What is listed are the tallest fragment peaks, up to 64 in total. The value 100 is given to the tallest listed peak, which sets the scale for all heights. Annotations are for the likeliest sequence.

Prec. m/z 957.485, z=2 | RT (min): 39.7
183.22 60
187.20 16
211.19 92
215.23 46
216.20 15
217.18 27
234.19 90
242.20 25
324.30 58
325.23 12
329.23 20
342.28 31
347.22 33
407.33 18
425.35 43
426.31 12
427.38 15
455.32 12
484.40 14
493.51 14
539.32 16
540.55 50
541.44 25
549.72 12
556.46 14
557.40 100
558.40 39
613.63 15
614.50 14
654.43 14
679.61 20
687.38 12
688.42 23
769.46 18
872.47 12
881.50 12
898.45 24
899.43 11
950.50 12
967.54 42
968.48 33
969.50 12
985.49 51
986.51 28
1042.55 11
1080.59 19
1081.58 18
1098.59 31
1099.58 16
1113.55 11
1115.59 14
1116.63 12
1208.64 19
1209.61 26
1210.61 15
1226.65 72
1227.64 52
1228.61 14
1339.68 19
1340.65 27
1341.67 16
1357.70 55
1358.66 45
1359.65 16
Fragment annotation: 217.18 [y2-17]; 234.19 [y2]; 242.20 [b3]; 329.23 [y3-18]; 347.22 [y3]; 539.32 [y5-18]; 540.55 [b6]; 557.40 [y5]; 558.40 [y5 isotope]; 654.43 [b7]; 688.42 [y6]; 769.46 [b8]; 881.50 [b9-17]; 898.45 [b9]; 899.43 [b9 isotope]; 967.54 [b10-18]; 985.49 [b10]; 986.51 [b10 isotope]; 1080.59 [b11-18]; 1098.59 [b11]; 1099.58 [b11 isotope]; 1208.64 [b12-18]; 1209.61 [b12-17]; 1210.61 [b12-17 isotope]; 1226.65 [b12]; 1227.64 [b12 isotope]; 1339.68 [b13-18]; 1340.65 [b13-17]; 1341.67 [b13-17 isotope]; 1357.70 [b13]; 1358.66 [b13 isotope]
Sequences that fit:
* LAGLGQNDESLQMPIITN | very high
Matched intensity: 58%
Cleavages seen: 11 of 17
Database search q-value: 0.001
Neutral mass: 1912.955 Da
Cleavage: one end was not made by the enzyme

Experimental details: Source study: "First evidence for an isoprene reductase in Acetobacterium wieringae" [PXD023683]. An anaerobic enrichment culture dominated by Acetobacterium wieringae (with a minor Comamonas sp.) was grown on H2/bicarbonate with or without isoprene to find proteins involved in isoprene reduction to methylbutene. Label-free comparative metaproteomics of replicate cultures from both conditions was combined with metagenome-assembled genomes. The sample: organism: enrichment culture (Acetobacterium wieringae and Comamonas sp.); material: cells; medium: H2/bicarbonate minimal medium; treatment: no isoprene; time: 10 days. The protease here was trypsin. Acquisition details: instrument Orbitrap Fusion Lumos, fragmentation HCD. Fragment masses are of low resolution, good to about 0.5 m/z.